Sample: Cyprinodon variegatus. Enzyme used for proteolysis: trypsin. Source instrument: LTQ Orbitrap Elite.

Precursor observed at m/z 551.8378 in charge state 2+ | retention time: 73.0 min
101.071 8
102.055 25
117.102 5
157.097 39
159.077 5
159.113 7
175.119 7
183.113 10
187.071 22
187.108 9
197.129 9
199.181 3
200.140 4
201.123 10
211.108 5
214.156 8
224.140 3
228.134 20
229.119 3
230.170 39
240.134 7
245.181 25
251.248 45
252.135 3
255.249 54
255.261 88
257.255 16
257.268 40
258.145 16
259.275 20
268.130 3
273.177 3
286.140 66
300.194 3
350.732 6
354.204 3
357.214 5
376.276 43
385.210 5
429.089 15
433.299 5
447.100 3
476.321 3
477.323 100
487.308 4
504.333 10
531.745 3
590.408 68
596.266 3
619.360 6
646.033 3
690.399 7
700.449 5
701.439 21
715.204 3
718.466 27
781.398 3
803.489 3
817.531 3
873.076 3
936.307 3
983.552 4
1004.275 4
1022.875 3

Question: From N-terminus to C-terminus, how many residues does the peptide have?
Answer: The peptide is 8 residues long.

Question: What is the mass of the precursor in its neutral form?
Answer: 1101.661 Da, calculated as (m/z − 1.00728) × 2.

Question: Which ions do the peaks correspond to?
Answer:
ion	m/z
y1 +K(tmt)	376.28
y2 +T	477.32
y3 +I	590.41
y4 +Q	718.47
y5 +V	817.53
b2 +VG	157.10
b3 +E	286.14
b4 +V	385.21
y4-NH3	701.44
y4-H2O++	350.73
b3-H2O	268.13
a3	258.15
a4	357.21
internal-GE-CO	159.08
internal-GE	187.07
internal-VQ-CO	200.14
internal-EV-CO	201.12
internal-EV-H2O	211.11
internal-VQ	228.13
internal-EV	229.12
imm Q	101.07
imm E	102.06
intact tag	230.17

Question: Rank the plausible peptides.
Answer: {"VGEVQITK(tmt)": "very high"}

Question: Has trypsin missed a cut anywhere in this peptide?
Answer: No missed cleavages.

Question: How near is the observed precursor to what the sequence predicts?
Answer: The calculated value is m/z 551.8371, and the resulting error is +1.3 ppm.

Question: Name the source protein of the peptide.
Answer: 60 kDa heat shock protein, mitochondrial (A0A3Q2DP15), residues 345 to 352; it is shared, with other genes numbering 1.